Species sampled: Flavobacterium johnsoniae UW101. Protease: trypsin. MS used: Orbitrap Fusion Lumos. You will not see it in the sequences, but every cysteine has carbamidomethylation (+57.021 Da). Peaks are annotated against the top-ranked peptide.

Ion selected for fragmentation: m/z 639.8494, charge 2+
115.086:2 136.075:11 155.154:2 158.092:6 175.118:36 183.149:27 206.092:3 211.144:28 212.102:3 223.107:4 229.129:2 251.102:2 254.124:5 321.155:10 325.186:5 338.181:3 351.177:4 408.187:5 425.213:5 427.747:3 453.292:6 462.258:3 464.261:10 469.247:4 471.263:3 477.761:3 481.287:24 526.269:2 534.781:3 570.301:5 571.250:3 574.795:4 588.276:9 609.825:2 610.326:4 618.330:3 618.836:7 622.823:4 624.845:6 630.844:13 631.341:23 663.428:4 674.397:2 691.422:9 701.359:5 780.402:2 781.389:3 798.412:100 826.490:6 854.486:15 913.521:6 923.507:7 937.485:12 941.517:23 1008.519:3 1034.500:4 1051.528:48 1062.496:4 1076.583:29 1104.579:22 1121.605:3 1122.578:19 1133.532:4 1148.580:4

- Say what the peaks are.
  175.12 y(1) | 338.18 y(2) | 425.21 y(3) | 588.28 y(4) | 701.36 y(5) | 798.41 y(6) | 477.76 y(7)++ | 534.78 y(8)++ | 570.30 y(9)++ | 211.14 b(2) | 325.19 b(3) | 481.29 b(4) | 691.42 b(6) | 854.49 b(7) | 427.75 b(7)++ | 941.52 b(8) | 471.26 b(8)++ | 1104.58 b(9) | 158.09 y(1)-NH3 | 321.16 y(2)-NH3 | 408.19 y(3)-NH3 | 571.25 y(4)-NH3 | 780.40 y(6)-H2O | 781.39 y(6)-NH3 | 937.49 y(7)-NH3 | 469.25 y(7)-NH3++ | 1051.53 y(8)-NH3 | 526.27 y(8)-NH3++ | 464.26 b(4)-NH3 | 674.40 b(6)-NH3 | 923.51 b(8)-H2O | 462.26 b(8)-H2O++ | 183.15 a(2) | 453.29 a(4) | 663.43 a(6) | 826.49 a(7) | 913.52 a(8) | 1076.58 a(9) | 630.84 parent-H2O++ | 631.34 parent-NH3++ | 223.11 internal YS-CO | 251.10 internal YS | 136.08 immonium Y

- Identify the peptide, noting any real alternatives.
  (+26)-IANRPIYSYR
Reliability: 0.90

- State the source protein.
  cytochrome-c oxidase (Fjoh_2537, A5FGW0), residues 228 to 237.